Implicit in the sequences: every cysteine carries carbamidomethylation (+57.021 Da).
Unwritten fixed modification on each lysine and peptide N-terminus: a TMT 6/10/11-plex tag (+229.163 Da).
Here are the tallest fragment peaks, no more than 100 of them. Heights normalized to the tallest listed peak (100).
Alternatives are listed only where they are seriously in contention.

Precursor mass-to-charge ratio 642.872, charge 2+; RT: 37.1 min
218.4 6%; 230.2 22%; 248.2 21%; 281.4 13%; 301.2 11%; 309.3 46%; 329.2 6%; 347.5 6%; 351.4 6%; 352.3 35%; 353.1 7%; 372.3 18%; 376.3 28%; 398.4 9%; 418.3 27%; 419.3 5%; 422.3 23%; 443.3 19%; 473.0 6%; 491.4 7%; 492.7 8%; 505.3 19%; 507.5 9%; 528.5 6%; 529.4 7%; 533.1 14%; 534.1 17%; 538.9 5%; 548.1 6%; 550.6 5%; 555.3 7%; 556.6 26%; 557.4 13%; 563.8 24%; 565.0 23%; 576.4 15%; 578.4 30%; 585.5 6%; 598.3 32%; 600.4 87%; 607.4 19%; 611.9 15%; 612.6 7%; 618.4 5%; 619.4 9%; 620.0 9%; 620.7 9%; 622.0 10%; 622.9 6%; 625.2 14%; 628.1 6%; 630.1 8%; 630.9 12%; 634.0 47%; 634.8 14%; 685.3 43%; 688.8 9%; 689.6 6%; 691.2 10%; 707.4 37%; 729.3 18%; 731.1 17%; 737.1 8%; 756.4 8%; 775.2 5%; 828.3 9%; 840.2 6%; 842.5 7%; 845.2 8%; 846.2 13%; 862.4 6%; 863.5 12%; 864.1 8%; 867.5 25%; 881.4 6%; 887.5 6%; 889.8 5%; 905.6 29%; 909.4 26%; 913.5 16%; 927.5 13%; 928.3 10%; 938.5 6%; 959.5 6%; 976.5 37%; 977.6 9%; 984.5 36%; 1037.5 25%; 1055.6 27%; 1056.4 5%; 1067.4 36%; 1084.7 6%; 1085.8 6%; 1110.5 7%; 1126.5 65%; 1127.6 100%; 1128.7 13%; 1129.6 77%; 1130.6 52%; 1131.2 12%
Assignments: 301.2 -> b1; 372.3 -> b2; 376.3 -> y1; 443.3 -> b3; 507.5 -> y2; 578.4 -> y3; 634.0 -> precursor-H2O++; 707.4 -> b5; 729.3 -> y4; 842.5 -> y5; 909.4 -> b7; 913.5 -> y6; 984.5 -> y7
Candidate: AAALEAMK and a sodium ion in place of a proton (+21.982 Da), position not fixed by the fragments (confidence 40%)
Observed mass: 1283.729 Da

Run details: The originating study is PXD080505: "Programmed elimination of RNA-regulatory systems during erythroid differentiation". Species in the dataset: Homo sapiens and Mus musculus. Conditions of this sample: material: sorted blood reticulocytes; method: TMT multiplexed, SPS-MS3 with FAIMS; fraction: BPRP fraction 10. Enzymatic digestion was performed using trypsin. These are CID spectra. The fragment scans are low resolution (about ±0.5 m/z).